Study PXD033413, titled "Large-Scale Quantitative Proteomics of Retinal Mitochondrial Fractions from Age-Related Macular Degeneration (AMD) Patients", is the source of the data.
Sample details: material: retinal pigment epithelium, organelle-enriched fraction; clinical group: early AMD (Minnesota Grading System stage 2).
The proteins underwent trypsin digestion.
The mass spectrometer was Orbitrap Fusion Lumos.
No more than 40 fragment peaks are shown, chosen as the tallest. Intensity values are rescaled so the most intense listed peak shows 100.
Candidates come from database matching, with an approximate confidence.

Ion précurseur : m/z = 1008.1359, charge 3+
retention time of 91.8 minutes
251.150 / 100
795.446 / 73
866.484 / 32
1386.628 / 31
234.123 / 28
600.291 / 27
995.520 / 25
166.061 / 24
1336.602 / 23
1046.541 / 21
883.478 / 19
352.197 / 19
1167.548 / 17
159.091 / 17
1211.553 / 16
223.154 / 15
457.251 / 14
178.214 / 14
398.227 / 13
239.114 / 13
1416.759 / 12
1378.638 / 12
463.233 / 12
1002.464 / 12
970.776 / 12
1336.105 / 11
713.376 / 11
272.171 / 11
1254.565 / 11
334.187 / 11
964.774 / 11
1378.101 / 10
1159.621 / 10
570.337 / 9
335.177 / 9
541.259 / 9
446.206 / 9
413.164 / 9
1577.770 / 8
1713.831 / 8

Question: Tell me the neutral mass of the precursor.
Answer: The m/z less the proton mass (1.00728), all multiplied by 3, is 3021.386 Da.

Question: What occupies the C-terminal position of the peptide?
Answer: K, lysine.

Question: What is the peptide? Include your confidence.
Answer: IHTYSSPTFC(+57.02)DHC(+57.02)GSLLYGLIHQGMK, very high, 99%

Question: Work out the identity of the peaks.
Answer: 223.154 a2; 239.114 internal-HT; 251.150 b2; 334.187 b3-18; 335.177 y3; 352.197 b3; 446.206 y4-17; 463.233 y4; 600.291 y5; 713.376 y6; 883.478 y8; 1002.464 prec-17(3+); 1046.541 y9; 1159.621 y10; 1167.548 y20(2+); 1254.565 y22(2+); 1336.105 y23(2+); 1336.602 y23(2+) isotope; 1378.101 y24-17(2+); 1386.628 y24(2+); 1416.759 y13

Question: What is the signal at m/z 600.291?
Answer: At m/z 600.291: y5, corresponding to the last 5 residues (HQGMK), charge 1+.

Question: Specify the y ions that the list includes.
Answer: y3, y4, y5, y6, y8, y9, y10, y13, y20, y22, y23 and y24.

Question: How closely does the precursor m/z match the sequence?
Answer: Error in ppm: -2.5 (calculated m/z 1008.1385).

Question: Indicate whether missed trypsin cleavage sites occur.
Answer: None were missed.